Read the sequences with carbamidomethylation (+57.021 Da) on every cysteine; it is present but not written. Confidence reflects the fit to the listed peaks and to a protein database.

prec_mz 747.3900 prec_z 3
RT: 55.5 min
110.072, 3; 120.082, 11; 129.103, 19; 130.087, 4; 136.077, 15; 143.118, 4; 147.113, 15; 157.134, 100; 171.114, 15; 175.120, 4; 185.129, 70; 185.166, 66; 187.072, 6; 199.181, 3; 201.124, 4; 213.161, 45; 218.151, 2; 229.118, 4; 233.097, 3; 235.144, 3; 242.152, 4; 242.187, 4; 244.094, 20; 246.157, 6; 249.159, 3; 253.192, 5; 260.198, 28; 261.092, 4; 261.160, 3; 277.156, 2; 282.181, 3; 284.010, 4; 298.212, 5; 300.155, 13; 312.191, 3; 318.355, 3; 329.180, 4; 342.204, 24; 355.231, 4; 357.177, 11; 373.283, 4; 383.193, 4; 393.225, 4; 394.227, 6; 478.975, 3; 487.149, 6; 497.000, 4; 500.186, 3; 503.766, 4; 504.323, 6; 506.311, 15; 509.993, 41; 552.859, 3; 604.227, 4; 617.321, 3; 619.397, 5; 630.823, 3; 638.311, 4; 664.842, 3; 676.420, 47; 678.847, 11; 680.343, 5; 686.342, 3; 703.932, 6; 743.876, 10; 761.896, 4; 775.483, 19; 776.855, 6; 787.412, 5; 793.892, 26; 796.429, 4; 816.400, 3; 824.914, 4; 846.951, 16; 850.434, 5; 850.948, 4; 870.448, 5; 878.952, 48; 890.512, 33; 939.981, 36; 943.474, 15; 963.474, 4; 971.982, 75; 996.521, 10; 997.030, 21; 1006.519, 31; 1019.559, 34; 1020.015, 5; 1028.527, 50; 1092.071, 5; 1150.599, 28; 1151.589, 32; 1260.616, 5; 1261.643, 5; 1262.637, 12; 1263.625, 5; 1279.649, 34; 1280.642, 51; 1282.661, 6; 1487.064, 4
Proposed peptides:
* AIIGEGLTEGM(ox)DKLYEMILK, probability 0.99
Calculated monoisotopic mass: 2239.1480 Da | Protein match: ADP-ribosylation factor-like protein 4C (ARL4C, P56559) | Protein positions: 162-181
Assigned peaks:
129.103	y_1-H2O
130.087	y_1-NH3
136.077	Y immonium
147.113	y_1
157.134	a_2
185.129	b_2
242.187	y_2-H2O
244.094	GEG internal
260.198	y_2
298.212	b_3
300.155	IGE internal
355.231	b_4
357.177	IGEG internal
373.283	y_3
504.323	y_4
678.847	y_11^2
761.896	y_13-CH4SO^2
793.892	y_13^2
796.429	y_6
846.951	y_15-CH4SO^2
850.434	y_14^2
870.448	y_15-NH3^2
878.952	y_15^2
939.981	y_17-CH4SO^2
943.474	y_16^2
963.474	y_17-NH3^2
971.982	y_17^2
996.521	y_18-CH4SO^2
997.030	y_18-CH4SO^2 isotope
1020.015	y_18-NH3^2
1028.527	y_18^2
1282.661	y_10-NH3

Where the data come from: Species of origin: Homo sapiens. The fragmentation method was HCD.